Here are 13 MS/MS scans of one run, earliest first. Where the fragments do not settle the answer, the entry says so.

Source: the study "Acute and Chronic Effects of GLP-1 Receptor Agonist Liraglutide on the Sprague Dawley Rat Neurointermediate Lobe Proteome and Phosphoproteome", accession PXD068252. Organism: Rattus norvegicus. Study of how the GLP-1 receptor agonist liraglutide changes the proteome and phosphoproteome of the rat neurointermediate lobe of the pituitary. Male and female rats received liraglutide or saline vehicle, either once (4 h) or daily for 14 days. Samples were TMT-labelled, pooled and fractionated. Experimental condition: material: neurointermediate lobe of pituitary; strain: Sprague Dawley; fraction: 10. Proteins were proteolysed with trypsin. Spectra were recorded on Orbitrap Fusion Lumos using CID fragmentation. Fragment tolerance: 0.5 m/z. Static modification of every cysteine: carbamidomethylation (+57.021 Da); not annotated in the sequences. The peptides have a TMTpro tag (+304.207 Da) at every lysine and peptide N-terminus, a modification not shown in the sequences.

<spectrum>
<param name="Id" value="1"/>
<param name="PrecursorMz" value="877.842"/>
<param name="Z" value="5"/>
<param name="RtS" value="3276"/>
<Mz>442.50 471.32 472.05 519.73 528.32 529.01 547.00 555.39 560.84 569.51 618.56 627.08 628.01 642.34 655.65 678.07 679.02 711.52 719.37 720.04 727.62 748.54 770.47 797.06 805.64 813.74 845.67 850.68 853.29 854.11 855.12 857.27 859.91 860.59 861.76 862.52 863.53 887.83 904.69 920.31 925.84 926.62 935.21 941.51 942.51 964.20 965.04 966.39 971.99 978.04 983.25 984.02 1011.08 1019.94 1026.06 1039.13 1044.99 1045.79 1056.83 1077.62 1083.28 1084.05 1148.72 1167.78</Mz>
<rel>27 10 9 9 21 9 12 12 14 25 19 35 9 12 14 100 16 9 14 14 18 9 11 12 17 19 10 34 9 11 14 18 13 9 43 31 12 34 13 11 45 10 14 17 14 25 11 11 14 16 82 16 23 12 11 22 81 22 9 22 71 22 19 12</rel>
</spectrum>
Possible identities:
1. HAEQNGPVDGQGDNPGTQAAEHGADTAVPSDGDKK selected as M+2	98%
Labelled peaks:
- y7 2+, 678.07
- y24 3+, 983.25
- b18-H2O 2+ or y26 3+, 1044.99
- y27 3+, 1083.28
- y22 3+, 925.84
- b9 2+, 627.08
- y21 3+, 887.83
- b8 2+, 569.51
- y8 2+, 727.62
- b13 2+, 805.64
- b6, 941.51
- y13 2+, 935.21
- b11 2+, 719.37
- b3, 642.34
- b4, 770.47
- b6 2+, 471.32

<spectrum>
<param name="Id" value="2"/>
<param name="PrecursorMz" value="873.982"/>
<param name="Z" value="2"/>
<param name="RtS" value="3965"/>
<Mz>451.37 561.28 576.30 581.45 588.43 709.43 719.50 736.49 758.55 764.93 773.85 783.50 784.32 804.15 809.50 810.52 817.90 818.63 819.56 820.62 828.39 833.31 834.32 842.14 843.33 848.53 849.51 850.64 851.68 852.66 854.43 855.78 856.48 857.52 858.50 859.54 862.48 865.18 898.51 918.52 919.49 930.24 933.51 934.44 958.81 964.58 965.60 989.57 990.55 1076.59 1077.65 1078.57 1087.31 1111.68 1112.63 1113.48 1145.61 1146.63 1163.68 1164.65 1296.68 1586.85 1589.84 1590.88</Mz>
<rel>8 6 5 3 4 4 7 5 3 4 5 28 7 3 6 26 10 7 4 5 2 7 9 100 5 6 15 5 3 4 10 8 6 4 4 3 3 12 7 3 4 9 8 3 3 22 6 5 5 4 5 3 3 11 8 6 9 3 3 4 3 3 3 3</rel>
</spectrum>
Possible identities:
1. SSGSLLN[+0.9840]NAM[+15.9949]K	98%
Labelled peaks:
- y4, 783.50
- b7, 964.58
- b6, 849.51
- prec-H2O 2+, 865.18
- y1 or a2, 451.37
- y5, 898.51
- y4 isotope, 784.32
- b7 isotope, 965.60
- b6 isotope, 850.64
- b5, 736.49
- b8, 1078.57
- b10, 1296.68
- y2-NH3, 581.45

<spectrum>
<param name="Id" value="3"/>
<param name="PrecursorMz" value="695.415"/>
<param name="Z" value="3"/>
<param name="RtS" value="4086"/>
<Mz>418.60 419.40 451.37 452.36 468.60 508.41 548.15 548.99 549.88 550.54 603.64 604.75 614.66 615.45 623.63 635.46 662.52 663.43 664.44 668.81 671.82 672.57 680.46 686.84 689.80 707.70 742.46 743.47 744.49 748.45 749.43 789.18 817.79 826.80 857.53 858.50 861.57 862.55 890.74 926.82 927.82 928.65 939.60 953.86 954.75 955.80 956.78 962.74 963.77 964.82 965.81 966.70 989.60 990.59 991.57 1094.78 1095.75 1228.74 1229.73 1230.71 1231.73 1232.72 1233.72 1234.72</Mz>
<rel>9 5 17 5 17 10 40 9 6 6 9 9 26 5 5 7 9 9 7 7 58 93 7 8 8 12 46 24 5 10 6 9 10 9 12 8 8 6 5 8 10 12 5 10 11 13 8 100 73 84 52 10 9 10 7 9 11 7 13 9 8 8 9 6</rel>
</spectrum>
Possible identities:
1. KVVYEN[+0.9840]AYGK	90%
Labelled peaks:
- b6 2+, 671.82
- y4, 742.46
- b5 2+, 614.66
- y4 isotope, 743.47
- y1, 451.37
- b3 2+, 468.60
- b7 2+, 707.70
- y5, 857.53
- b9 2+, 817.79
- y2, 508.41
- b8 2+, 789.18
- y5 isotope, 858.50
- y1 isotope, 452.36

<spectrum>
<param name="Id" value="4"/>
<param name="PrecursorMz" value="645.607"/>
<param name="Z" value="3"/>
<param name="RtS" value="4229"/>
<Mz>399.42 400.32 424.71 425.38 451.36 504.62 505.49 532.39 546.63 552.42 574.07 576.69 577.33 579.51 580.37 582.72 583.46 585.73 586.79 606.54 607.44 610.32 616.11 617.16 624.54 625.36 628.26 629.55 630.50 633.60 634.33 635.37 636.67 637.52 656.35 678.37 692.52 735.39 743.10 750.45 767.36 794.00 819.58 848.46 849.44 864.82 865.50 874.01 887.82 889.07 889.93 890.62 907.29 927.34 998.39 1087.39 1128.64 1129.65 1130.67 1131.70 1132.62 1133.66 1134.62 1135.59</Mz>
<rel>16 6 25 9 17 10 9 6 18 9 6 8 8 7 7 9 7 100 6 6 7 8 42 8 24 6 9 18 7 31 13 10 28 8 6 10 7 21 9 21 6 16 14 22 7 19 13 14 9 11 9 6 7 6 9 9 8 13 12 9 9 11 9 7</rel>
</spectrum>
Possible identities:
1. CAAAGICCSDESCVA	90%
Labelled peaks:
- b6, 848.46
- b11 2+, 750.45
- b5, 735.39
- b12 2+, 794.00
- b13 2+, 874.01
- b4, 678.37
- b9 2+, 628.26
- y9, 1087.39
- b3, 607.44
- b6 isotope, 849.44
- y8, 927.34
- y7, 767.36

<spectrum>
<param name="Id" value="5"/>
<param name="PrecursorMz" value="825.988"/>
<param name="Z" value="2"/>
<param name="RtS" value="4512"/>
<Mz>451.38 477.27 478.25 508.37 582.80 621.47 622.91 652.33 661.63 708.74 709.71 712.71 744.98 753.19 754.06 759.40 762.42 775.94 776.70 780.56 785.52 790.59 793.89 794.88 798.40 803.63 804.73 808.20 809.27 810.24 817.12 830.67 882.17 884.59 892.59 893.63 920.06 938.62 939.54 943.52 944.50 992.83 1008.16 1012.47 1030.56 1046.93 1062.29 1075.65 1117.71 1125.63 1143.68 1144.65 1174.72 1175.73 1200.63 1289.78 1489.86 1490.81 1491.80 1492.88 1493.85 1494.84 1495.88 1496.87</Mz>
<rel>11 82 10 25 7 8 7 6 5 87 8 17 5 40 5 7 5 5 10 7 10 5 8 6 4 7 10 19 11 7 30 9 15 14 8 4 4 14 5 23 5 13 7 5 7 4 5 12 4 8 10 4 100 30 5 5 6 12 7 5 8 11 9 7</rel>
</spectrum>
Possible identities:
1. GN[+0.9840]GPQAISIGK	98%
Labelled peaks:
- y9, 1174.72
- y4, 708.74
- b2, 477.27
- prec-H2O 2+, 817.12
- y9 isotope, 1175.73
- y2, 508.37
- b7, 943.52
- y1, 451.38
- b2 isotope, 478.25
- b9, 1143.68
- y3, 621.47
- y6, 892.59
- y4 isotope, 709.71
- b9-H2O, 1125.63
- y5-H2O, 803.63
- b5, 759.40
- b8, 1030.56
- b7 isotope, 944.50
- b10, 1200.63
- y10, 1289.78
- y6 isotope, 893.63
- y8, 1117.71
- b9 isotope, 1144.65

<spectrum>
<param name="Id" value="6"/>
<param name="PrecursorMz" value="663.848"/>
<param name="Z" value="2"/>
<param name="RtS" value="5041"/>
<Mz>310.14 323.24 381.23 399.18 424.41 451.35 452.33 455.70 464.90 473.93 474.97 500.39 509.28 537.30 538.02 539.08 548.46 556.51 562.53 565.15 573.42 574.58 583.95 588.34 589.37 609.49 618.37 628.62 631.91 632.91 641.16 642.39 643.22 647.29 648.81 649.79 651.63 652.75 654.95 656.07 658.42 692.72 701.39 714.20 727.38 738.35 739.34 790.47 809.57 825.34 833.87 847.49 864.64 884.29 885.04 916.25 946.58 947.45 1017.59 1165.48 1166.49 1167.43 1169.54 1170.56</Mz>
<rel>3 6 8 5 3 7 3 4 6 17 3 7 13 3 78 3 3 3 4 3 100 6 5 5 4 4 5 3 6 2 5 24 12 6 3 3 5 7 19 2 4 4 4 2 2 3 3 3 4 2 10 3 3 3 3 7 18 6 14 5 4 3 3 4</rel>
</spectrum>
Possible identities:
1. DLEQGVAGAY	75%
Labelled peaks:
- prec-H2O 2+, 654.95
- b6, 946.58
- b7, 1017.59
- y4, 381.23
- b6 isotope, 947.45
- y6, 537.30
- b4, 790.47
- b5, 847.49
- y3, 310.14

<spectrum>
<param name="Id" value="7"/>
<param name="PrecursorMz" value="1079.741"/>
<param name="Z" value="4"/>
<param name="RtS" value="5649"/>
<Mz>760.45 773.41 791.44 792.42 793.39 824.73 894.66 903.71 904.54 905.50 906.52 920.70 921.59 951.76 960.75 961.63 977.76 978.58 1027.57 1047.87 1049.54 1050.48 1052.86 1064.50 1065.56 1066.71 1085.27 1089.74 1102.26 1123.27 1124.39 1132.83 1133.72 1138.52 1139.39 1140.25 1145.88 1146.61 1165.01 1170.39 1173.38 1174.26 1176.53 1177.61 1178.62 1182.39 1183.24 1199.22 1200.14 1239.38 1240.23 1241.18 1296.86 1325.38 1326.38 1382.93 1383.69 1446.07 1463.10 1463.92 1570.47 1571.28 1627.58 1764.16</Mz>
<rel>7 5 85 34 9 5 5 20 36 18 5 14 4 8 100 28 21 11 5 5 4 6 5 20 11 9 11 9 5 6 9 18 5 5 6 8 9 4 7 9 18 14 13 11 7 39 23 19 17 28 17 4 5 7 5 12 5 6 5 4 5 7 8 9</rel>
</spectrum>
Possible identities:
1. VYDESIQLEHEGTNPCSVNN[+0.9840]GDCSQLCLPTSETTR	35%
2. VYDESIQLEHEGTN[+0.9840]PCSVNNGDCSQLCLPTSETTR	5%
3. VYDESIQLEHEGTNPCSVN[+0.9840]NGDCSQLCLPTSETTR	5%
4. VYDESIQ[+0.9840]LEHEGTNPCSVNNGDCSQLCLPTSETTR	5%
Labelled peaks for the leading candidate:
- b14 2+, 960.75
- y7, 791.44
- b18 2+, 1182.39
- y8, 904.54
- y7 isotope, 792.42
- b19 2+, 1239.38
- y17 2+, 977.76
- y9, 1064.50
- b13 2+, 903.71
- y21 2+, 1199.22
- y8 isotope, 905.50
- b17 2+, 1132.83
- y16 2+, 920.70
- b22 2+, 1382.93
- y9 isotope, 1065.56
- b21 2+, 1325.38
- b25 2+, 1570.47
- y7-H2O, 773.41
- b11 2+, 824.73
- b20 2+, 1296.86

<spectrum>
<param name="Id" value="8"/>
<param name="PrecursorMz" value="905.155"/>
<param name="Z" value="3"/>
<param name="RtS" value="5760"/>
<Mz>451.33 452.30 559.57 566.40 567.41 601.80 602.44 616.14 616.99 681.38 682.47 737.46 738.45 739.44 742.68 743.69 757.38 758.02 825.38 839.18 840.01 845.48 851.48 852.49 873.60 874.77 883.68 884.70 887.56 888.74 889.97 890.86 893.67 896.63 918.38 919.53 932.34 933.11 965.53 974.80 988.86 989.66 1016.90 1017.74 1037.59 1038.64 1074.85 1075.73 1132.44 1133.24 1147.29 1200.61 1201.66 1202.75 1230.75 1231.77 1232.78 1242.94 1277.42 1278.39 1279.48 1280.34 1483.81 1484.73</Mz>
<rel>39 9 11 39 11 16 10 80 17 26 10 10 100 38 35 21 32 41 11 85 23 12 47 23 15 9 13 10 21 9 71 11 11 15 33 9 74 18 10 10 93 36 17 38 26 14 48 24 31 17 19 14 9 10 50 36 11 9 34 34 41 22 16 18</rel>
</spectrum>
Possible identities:
1. KYCGLPGEYWLGN[+0.9840]DK	99%
Labelled peaks:
- y4, 738.45
- b11 2+ or y14 2+, 988.86
- b9 2+, 839.18
- b5 2+, 616.14
- b10 2+, 932.34
- b5, 1230.75
- b13 2+, 1074.85
- y5, 851.48
- y1, 451.33
- y2, 566.40
- y4 isotope, 739.44
- b5 isotope, 1231.77
- y10 2+, 742.68
- b8 2+, 757.38
- b14 2+, 1132.44
- y6, 1037.59
- y3, 681.38
- y5 isotope, 852.49
- y10 isotope, 1484.73
- y10, 1483.81
- y7, 1200.61
- y6 isotope, 1038.64
- b2-NH3, 883.68
- b4 2+, 559.57
- y2 isotope, 567.41
- y3 isotope, 682.47
- b1, 737.46
- a5, 1202.75
- y7 isotope, 1201.66
- y1 isotope, 452.30

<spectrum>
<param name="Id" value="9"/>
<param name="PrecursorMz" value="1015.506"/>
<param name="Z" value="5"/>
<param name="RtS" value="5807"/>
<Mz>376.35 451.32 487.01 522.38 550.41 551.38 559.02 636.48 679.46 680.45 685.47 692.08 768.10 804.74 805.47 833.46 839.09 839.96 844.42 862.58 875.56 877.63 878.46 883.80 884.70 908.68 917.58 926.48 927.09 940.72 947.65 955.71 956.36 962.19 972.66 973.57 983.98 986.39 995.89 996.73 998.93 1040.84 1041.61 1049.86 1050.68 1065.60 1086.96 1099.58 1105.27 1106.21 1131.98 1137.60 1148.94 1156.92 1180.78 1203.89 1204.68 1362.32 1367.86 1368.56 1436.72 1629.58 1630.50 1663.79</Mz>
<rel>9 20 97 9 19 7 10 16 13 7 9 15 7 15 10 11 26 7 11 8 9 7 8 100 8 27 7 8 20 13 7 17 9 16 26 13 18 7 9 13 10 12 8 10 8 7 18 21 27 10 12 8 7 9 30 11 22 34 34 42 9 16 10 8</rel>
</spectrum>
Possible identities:
1. APYPALQASEMAEDTEAESEPSSEKPSDANTEEPPVEVK selected as M+1	90%
Labelled peaks:
- y19 3+, 883.80
- y6 2+, 487.01
- y14 2+, 908.68
- b18 2+, 1105.27
- y6, 972.66
- y1, 451.32
- y2, 550.41
- y21 3+ or y6-NH3, 955.71
- b3, 636.48
- b25 2+, 1629.58
- b15 2+, 940.72
- y3, 679.46
- y6 isotope, 973.57
- y22 3+, 998.93
- b8 2+, 559.02
- b1, 376.35
- y5, 875.56
- y20 3+, 926.48
- y26 3+, 1137.60
- b13, 1663.79
- b12 2+, 768.10
- y24 3+, 1065.60
- y3 isotope, 680.45
- b6, 917.58

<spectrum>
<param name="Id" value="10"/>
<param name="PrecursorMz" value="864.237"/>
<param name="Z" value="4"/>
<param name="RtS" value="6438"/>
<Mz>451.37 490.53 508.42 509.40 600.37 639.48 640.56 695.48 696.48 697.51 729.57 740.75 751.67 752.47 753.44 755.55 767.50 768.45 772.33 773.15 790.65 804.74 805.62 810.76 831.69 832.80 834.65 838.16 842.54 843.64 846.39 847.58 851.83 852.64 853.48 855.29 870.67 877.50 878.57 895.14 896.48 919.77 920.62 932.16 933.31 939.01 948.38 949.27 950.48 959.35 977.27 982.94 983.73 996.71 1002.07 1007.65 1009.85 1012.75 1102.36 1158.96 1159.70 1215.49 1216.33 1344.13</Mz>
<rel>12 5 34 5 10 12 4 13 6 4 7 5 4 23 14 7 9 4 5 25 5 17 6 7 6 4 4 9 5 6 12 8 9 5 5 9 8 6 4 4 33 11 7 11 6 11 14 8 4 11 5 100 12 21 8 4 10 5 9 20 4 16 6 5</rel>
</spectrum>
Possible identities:
1. EKIPQLDELNQTGQILQEQMGK selected as M+1	90%
2. EKIPQLDELN[+0.9840]QTGQILQEQMGK	5%
Labelled peaks for the leading candidate:
- y2, 508.42
- y5, 896.48
- b15 2+, 1158.96
- b16 2+, 1215.49
- y3, 639.48
- y1, 451.37
- b11 2+, 959.35
- b12 2+, 1009.85
- b9 2+, 838.16
- y4, 767.50
- b14 2+, 1102.36
- y2 isotope, 509.40
- b10 2+, 895.14
- y4 isotope, 768.45
- y3 isotope, 640.56

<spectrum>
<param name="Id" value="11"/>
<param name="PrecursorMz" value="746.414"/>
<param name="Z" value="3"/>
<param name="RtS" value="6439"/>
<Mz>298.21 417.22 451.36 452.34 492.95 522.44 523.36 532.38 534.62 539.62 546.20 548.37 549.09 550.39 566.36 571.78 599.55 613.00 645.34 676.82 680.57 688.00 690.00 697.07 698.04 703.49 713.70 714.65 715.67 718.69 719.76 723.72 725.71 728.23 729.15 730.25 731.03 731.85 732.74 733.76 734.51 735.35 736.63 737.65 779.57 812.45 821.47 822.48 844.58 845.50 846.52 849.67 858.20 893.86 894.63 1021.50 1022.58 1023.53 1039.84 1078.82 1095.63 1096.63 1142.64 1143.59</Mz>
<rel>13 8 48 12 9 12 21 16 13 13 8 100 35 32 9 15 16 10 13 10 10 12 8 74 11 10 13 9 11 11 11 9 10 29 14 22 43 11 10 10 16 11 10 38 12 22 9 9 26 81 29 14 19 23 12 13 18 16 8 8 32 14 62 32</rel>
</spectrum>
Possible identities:
1. FAPPQPAEPWN[+0.9840]FVK	90%
Labelled peaks:
- y6 2+, 548.37
- b5, 845.50
- y9 2+, 697.07
- b8, 1142.64
- y1, 451.36
- y2, 550.39
- y6, 1095.63
- b8 isotope, 1143.59
- b5 isotope, 846.52
- b12 2+, 844.58
- b13 2+ or y13 2+, 893.86
- y4, 812.45
- b2, 523.36
- y12 2+, 858.20
- y2-H2O, 532.38
- b8 2+, 571.78
- y6 isotope, 1096.63
- y7 2+, 613.00

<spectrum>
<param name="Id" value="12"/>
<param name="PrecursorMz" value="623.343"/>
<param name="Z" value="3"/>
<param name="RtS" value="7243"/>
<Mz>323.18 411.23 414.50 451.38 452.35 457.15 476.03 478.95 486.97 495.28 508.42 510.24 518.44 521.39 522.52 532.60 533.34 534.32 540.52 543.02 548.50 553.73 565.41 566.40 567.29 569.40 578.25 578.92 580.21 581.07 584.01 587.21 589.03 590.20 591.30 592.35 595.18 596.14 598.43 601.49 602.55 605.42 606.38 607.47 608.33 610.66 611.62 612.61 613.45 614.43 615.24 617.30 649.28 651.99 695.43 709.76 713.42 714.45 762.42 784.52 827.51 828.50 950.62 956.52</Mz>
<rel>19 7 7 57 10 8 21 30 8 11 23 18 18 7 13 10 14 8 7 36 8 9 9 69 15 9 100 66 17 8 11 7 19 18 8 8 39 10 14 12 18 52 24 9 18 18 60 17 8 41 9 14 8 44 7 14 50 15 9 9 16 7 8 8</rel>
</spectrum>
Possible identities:
1. FN[+0.9840]FLEQAFDK	98%
Labelled peaks:
- b7 2+ or y7 2+, 578.25
- y2, 566.40
- y1, 451.38
- y3, 713.42
- b6 2+, 543.02
- b5 2+, 478.95
- b4, 827.51
- b9 2+, 709.76
- y4, 784.52
- y5 2+, 457.15
- b5, 956.52
- y3-H2O, 695.43
- b4 isotope, 828.50
- y6 2+, 521.39

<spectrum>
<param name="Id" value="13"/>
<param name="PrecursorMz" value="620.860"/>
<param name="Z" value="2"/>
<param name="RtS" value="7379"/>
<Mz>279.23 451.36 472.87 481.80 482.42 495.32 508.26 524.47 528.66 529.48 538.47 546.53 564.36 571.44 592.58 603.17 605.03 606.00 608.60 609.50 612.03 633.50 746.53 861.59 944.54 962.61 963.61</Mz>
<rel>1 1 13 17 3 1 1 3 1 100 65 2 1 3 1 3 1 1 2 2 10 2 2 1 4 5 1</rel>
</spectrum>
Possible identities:
1. ASGIIDTLF	90%
Labelled peaks:
- prec-H2O 2+, 612.03
- b7, 962.61
- b7-H2O, 944.54
- b5, 746.53
- b4, 633.50
- b6, 861.59
- y2, 279.23
- b7 isotope, 963.61